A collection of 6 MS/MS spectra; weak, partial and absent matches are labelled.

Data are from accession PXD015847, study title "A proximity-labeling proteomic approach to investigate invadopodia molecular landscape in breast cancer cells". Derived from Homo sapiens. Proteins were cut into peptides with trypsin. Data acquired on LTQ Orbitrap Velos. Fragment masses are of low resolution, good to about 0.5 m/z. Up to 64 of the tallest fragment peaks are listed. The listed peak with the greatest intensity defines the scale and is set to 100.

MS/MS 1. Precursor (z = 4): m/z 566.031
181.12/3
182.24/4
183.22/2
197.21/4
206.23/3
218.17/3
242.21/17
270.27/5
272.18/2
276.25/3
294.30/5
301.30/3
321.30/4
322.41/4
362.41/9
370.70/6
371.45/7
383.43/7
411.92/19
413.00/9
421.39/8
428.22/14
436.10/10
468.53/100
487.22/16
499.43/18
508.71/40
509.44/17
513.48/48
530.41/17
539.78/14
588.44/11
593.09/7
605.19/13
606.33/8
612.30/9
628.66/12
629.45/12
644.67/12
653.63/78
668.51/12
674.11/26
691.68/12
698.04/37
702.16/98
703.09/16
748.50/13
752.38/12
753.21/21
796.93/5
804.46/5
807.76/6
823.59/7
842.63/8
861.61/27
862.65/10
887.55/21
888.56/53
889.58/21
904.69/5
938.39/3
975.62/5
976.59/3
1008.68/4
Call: (ac)-KASGDKETPPAEGEGHEAPIAK
Posterior probability: 0.40
Alternatives: K(ac)ASGDKETPPAEGEGHEAPIAK (0.05); KASGDK(ac)ETPPAEGEGHEAPIAK (0.05)
Annotated peaks for the first candidate: {"218.17": "y2", "242.21": "b2", "301.30": "a3", "383.43": "y7++", "411.92": "y8++", "428.22": "y4", "436.10": "y13+++", "468.53": "y14+++", "499.43": "y5", "605.19": "y12++", "612.30": "b6-NH3 or b18+++", "628.66": "y6", "629.45": "b6", "644.67": "b19+++ or y13-H2O++", "653.63": "y13++", "674.11": "y20+++", "698.04": "y21+++", "702.16": "y14++", "748.50": "y7-NH3", "752.38": "y15++", "804.46": "y8-H2O", "1008.68": "y10"}

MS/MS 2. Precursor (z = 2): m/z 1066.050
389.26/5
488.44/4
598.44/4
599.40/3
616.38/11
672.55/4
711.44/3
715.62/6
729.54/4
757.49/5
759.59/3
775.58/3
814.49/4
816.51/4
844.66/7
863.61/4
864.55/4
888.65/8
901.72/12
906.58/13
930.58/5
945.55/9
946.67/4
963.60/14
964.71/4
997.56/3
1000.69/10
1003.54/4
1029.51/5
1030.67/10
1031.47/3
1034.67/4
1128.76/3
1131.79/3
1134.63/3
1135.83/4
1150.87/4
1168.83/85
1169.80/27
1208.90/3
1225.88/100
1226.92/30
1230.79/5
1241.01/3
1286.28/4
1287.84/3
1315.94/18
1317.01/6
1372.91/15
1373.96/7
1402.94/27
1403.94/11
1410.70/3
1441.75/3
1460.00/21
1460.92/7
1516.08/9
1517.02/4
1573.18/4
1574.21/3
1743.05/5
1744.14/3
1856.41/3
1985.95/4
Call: unidentified

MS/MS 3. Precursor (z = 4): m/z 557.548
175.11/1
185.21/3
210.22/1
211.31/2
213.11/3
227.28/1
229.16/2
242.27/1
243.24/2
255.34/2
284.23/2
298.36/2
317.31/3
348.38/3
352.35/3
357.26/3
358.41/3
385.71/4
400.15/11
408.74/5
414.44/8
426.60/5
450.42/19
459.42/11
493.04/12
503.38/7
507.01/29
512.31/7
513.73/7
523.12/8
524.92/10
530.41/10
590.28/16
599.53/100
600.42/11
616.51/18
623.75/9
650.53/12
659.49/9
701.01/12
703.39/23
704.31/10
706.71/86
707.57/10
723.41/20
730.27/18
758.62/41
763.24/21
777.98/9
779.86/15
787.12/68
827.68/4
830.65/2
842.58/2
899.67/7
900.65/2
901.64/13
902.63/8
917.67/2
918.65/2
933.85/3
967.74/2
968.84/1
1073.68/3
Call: RSSSD(cam)LITLPATTPPC(cam)PTKK
Posterior probability: 0.50
Alternatives: (cam)-RSSSDLITLPATTPPC(cam)PTKK (0.20)
Annotated peaks for the first candidate: {"317.31": "y5++", "352.35": "b6++", "400.15": "b4-H2O or y11+++", "408.74": "b7++", "414.44": "y7++", "459.42": "b8++", "590.28": "b5", "599.53": "y11++", "650.53": "b12++", "701.01": "b13++", "703.39": "b6", "704.31": "b6 isotope", "706.71": "y13++", "730.27": "y6", "763.24": "y14++"}

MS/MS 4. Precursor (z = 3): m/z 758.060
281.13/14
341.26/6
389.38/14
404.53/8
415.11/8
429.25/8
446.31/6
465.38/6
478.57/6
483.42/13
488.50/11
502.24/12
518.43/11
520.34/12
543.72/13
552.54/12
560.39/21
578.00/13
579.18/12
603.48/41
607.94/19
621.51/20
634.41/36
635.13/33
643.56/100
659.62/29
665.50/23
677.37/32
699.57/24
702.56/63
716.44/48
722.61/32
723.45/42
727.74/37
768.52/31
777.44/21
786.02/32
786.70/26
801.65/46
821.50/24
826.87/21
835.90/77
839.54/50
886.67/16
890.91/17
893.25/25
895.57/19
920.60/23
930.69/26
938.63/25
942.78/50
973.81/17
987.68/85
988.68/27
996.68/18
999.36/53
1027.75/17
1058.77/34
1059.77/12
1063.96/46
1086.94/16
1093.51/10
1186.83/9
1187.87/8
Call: unknown

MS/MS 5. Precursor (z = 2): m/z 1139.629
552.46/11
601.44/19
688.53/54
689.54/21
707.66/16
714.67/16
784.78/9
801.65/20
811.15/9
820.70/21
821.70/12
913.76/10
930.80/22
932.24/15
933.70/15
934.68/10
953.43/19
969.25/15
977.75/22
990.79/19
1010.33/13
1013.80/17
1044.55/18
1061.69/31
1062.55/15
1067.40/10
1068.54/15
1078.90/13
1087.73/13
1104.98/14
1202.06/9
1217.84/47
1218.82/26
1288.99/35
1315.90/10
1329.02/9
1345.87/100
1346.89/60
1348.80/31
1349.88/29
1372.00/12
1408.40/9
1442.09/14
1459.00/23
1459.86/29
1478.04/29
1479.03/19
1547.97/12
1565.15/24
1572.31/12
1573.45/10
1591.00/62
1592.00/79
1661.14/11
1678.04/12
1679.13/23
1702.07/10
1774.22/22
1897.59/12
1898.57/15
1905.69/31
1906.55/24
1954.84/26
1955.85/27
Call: (+26)-NLAGPVEIIGNIMEISNLLNK
Posterior probability: 0.90
Stretches of unproven order: N1-A3, G4-E7, N11-I12, N17-K21
Annotated peaks: {"601.44": "y5", "688.53": "y6", "707.66": "b7", "801.65": "y7", "820.70": "b8", "821.70": "b8 isotope", "930.80": "y8", "933.70": "b9", "934.68": "b9 isotope", "977.75": "y18++", "990.79": "b10", "1061.69": "y9", "1062.55": "y9 isotope", "1087.73": "b11-NH3", "1217.84": "b12", "1218.82": "b12 isotope", "1288.99": "y11", "1345.87": "y12", "1346.89": "y12 isotope", "1348.80": "b13", "1349.88": "b13 isotope", "1459.00": "y13", "1459.86": "b14-H2O", "1478.04": "b14", "1479.03": "b14 isotope", "1591.00": "b15", "1661.14": "b16-NH3", "1678.04": "b16", "1774.22": "b17-H2O"}

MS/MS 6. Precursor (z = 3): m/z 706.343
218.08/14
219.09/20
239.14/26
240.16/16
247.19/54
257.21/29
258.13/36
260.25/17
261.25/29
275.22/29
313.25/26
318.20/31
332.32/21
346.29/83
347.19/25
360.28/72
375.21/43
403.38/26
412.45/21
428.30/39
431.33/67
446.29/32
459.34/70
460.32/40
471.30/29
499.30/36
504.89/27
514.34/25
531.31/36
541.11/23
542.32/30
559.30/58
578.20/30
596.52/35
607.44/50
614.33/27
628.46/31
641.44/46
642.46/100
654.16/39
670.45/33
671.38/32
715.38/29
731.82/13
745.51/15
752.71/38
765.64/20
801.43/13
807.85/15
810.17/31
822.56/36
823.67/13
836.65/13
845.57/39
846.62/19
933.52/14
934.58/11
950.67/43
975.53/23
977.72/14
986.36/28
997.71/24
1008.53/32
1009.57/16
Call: (+26)-ASGDKETPPAEGEGHEAPIAK
Posterior probability: 0.85
Stretches of unproven order: A1-E6, P8-E11, G12-E13, P18-I19
Annotated peaks: {"218.08": "y2", "313.25": "y3-H2O", "428.30": "y4", "499.30": "y5", "504.89": "y10++", "614.33": "b6", "628.46": "y6", "715.38": "b7", "745.51": "b15++", "752.71": "y15++", "765.64": "y7", "810.17": "b16++", "822.56": "y8", "823.67": "y8 isotope", "845.57": "b17++", "933.52": "y9-H2O", "950.67": "b19++", "986.36": "b20++", "1008.53": "y10", "1009.57": "y10 isotope"}